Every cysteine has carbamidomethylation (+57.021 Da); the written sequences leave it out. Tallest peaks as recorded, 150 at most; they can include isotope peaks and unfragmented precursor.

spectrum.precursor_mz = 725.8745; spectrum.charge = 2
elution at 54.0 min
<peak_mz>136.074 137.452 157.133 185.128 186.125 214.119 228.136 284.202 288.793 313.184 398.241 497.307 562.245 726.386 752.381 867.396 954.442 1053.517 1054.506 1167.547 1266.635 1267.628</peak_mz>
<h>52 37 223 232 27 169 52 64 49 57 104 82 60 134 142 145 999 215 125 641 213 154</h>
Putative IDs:
  AIVNVSDFTEEVK (0.99)
Monoisotopic mass: 1449.7351 Da | Bonds covered: 6 of 12 | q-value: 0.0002 | Source protein: Vesicle-fusing ATPase 2 (Nsf2, P54351) | Residues: 25-37 | Protein's organism: Drosophila melanogaster | Neutral mass: 1449.734 Da
Peak labels: y6 = 752.381 | y7 = 867.396 | y8 = 954.442 | y9 = 1053.517 | y10 = 1167.547 | y11 = 1266.635 | b2 = 185.128 | b3 = 284.202 | b4 = 398.241 | b5 = 497.307 | a2 = 157.133 | internal-VN-CO = 186.125 | internal-VN = 214.119 | internal-VNV = 313.184 | y11 isotope = 1267.628

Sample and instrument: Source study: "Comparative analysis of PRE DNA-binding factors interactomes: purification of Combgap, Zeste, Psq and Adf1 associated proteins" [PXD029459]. Sample origin: Drosophila melanogaster. Sample conditions: strain: S2 cells; material: nuclear extract; extract: immunoprecipitation eluate. The proteins had been digested by trypsin. Spectra were acquired on Orbitrap Fusion Lumos.